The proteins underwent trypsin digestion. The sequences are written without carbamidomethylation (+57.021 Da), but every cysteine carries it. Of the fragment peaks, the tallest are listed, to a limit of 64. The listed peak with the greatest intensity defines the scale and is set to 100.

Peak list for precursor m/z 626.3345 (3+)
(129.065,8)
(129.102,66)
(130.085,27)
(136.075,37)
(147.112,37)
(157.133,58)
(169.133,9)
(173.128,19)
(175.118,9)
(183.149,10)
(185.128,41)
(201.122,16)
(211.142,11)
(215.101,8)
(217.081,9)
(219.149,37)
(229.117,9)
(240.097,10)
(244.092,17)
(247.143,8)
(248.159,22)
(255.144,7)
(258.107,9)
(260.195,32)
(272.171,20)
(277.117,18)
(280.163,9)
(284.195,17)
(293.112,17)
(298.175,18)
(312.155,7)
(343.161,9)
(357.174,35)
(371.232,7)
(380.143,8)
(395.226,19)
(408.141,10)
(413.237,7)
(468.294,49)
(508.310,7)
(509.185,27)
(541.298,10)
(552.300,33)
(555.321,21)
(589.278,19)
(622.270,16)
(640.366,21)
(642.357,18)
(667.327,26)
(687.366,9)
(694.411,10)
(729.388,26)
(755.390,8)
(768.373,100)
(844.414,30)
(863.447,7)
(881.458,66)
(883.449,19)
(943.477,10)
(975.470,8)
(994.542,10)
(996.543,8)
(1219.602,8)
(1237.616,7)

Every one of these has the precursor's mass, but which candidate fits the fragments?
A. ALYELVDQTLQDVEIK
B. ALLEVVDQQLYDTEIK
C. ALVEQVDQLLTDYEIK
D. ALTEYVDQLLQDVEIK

Answer: C

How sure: confident, 99%
Explained peaks: [(129.102, "y1-H2O"), (130.085, "y1-NH3"), (136.075, "imm. Y"), (147.112, "y1"), (157.133, "a2"), (185.128, "b2"), (201.122, "int(VE-CO)"), (215.101, "int(VD)"), (217.081, "int(TD)"), (229.117, "int(VE)"), (240.097, "int(EQ-H2O)"), (244.092, "int(DQ)"), (258.107, "int(EQ)"), (260.195, "y2"), (284.195, "b3"), (293.112, "int(YE)"), (343.161, "int(QVD)"), (357.174, "int(VEQ)"), (380.143, "int(TDY)"), (395.226, "b4-H2O"), (408.141, "int(DYE)"), (413.237, "b4"), (509.185, "int(TDYE)"), (541.298, "b5"), (552.300, "y4"), (640.366, "b6"), (667.327, "y5"), (755.390, "b7"), (768.373, "y6"), (863.447, "y7-H2O"), (881.458, "y7"), (883.449, "b8"), (994.542, "y8"), (1237.616, "y10")]